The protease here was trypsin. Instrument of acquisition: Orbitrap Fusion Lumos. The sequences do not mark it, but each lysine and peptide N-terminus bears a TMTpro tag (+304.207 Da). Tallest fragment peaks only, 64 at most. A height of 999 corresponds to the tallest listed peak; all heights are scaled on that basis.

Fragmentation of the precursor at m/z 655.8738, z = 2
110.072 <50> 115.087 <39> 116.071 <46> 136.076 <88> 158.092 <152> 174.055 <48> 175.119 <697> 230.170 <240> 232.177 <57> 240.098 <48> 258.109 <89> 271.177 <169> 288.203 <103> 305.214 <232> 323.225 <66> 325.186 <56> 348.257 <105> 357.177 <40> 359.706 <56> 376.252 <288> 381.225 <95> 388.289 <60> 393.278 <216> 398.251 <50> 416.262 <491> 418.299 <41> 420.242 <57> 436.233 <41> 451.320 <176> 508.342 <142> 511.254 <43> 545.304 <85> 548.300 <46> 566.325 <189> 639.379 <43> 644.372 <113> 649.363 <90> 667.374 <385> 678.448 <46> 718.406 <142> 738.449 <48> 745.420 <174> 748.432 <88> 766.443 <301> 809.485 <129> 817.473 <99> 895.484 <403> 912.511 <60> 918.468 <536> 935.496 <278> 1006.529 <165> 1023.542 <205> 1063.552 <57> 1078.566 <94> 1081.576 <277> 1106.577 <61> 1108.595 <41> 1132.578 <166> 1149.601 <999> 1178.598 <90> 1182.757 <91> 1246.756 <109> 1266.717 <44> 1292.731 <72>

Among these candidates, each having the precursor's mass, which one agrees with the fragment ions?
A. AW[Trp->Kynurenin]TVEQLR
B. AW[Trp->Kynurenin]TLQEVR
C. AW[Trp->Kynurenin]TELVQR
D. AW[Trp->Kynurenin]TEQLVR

Option A. The matched b and y ions number 13 for A, 7 for B, 7 for C and 7 for D.

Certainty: strong, 90%
Ions assigned: 158.092 y1-NH3, 175.119 y1, 240.098 int. EQ-H2O, 258.109 int. EQ, 271.177 y2-NH3, 288.203 y2, 305.214 whole tag, 348.257 a1, 357.177 int. VEQ, 376.252 b1, 398.251 y3-H2O, 416.262 y3, 545.304 y4, 566.325 b2, 639.379 a3, 644.372 y5, 649.363 b3-H2O, 667.374 b3, 738.449 a4, 745.420 y6, 748.432 b4-H2O, 766.443 b4, 895.484 b5, 918.468 y7-NH3, 935.496 y7, 1023.542 b6